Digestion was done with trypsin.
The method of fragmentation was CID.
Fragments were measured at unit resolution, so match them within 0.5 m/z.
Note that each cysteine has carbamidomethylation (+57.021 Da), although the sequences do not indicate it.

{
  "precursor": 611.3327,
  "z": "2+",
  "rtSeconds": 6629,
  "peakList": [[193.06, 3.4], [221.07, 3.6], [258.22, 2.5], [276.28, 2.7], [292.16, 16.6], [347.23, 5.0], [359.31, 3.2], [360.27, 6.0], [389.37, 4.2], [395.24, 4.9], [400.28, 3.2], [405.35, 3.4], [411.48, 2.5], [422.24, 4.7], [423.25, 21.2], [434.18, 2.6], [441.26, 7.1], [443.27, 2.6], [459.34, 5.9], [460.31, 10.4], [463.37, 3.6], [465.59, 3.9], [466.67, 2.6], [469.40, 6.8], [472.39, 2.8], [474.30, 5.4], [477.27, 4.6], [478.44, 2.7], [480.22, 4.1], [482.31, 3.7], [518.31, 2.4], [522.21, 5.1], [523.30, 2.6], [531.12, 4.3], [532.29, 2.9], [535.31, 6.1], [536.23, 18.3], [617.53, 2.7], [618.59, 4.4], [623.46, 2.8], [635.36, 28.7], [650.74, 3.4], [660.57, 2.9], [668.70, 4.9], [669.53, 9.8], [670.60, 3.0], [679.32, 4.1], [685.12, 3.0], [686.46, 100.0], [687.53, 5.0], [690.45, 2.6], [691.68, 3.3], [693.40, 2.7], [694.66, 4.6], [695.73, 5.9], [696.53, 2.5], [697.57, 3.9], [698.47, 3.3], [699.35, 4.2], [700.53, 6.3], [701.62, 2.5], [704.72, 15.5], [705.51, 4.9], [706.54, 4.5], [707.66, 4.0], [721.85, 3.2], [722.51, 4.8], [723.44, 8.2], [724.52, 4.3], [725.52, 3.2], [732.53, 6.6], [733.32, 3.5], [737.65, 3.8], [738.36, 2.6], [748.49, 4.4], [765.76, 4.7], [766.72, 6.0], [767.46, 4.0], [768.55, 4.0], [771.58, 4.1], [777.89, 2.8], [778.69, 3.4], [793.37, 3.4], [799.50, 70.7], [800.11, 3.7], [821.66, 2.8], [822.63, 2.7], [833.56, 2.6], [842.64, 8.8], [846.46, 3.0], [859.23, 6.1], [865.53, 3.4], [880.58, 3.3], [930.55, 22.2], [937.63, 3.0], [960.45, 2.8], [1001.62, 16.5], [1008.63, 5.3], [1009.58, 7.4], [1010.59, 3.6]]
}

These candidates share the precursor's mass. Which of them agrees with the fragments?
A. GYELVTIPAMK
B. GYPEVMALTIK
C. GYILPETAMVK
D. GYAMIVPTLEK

The answer is D, GYAMIVPTLEK. Looking at matched b and y ions, we get 4 for A, 4 for B, 2 for C and 15 for D.

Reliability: 99%
Annotated peaks: 221.07 -> b2 | 258.22 -> y2-H2O | 276.28 -> y2 | 292.16 -> b3 | 389.37 -> y3 | 395.24 -> a4 | 423.25 -> b4 | 518.31 -> b5-H2O | 536.23 -> b5 | 635.36 -> b6 | 686.46 -> y6 | 687.53 -> y6 iso1 | 799.50 -> y7 | 930.55 -> y8 | 1001.62 -> y9